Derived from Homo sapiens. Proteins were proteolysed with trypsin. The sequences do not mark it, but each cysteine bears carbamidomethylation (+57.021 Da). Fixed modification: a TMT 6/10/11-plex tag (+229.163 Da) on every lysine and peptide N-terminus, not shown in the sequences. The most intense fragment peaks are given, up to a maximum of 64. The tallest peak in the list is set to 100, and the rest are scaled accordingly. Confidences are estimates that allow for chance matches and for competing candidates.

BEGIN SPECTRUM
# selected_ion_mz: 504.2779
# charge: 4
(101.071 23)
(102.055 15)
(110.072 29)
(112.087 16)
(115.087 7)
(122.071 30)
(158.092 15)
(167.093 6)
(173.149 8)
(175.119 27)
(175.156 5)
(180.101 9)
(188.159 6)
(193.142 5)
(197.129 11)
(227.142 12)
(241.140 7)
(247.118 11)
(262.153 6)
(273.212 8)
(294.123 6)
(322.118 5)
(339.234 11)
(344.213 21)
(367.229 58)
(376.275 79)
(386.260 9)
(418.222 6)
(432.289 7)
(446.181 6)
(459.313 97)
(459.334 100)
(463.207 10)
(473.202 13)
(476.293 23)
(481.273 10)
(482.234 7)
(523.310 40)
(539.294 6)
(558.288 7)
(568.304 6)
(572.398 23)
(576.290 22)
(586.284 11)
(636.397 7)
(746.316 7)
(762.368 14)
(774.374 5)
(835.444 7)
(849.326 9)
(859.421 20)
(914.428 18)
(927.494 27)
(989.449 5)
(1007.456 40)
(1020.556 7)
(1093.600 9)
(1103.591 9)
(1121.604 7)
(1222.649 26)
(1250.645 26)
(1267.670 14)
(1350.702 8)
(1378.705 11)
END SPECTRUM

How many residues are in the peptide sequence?
It has 13 residues.

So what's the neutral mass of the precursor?
2013.082 Da, which is the difference m/z − 1.00728 multiplied by 4.

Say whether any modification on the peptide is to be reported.
Yep: oxidation on M12.

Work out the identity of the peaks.
y1 +K 376.275, y2 +M[Oxidation] 523.310, y3 +L 636.397, b1 +N 344.213, b2 +H 481.273, b2^2 241.140, b3 +S 568.304, b7 1020.556, b8 +T 1121.604, b9 +E 1250.645, b10 +Q 1378.705, y2-64 459.313, y3-64 572.398, b5-17 835.444, b5-17^2 418.222, b8-18 1103.591, a8 1093.600, a9 1222.649, a10 1350.702, imm Q 101.071, imm E 102.055, imm H 110.072, imm R-17 112.087

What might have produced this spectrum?
1. NHSQRPATEQLM[Oxidation]K - secure, 99%